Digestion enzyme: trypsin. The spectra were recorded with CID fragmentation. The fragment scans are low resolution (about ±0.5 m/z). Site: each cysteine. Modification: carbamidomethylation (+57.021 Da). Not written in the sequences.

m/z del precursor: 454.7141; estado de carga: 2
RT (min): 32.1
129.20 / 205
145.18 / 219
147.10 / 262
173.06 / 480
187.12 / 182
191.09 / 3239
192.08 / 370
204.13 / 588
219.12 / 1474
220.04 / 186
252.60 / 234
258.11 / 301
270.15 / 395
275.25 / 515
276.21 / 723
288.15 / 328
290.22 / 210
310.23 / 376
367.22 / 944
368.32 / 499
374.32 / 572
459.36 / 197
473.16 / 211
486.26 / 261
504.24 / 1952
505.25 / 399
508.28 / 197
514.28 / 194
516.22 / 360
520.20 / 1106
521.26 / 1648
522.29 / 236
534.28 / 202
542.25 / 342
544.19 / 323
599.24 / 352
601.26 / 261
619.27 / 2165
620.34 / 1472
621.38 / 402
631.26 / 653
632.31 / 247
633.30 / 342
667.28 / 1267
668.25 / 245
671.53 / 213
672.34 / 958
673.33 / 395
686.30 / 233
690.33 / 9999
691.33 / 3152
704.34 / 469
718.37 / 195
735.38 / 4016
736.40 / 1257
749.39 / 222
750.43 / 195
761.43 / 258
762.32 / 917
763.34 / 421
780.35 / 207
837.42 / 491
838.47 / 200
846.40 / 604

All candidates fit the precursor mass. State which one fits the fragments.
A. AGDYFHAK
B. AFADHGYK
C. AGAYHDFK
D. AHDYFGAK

Option B: AFADHGYK. Matched b and y ions stand at 6 for A, 13 for B, 5 for C and 5 for D.

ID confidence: 0.90
Matched peaks:
129.20 y1-H2O+
147.10 y1+
191.09 a2+
219.12 b2+
252.60 y4++
290.22 b3+
310.23 y2+
367.22 y3+
486.26 y4-H2O+
504.24 y4+
505.25 y4+ isotope
542.25 b5+
599.24 b6+
601.26 y5-H2O+
619.27 y5+
672.34 y6-H2O+
690.33 y6+
691.33 y6+ isotope
762.32 b7+
763.34 b7+ isotope
837.42 y7+
838.47 y7+ isotope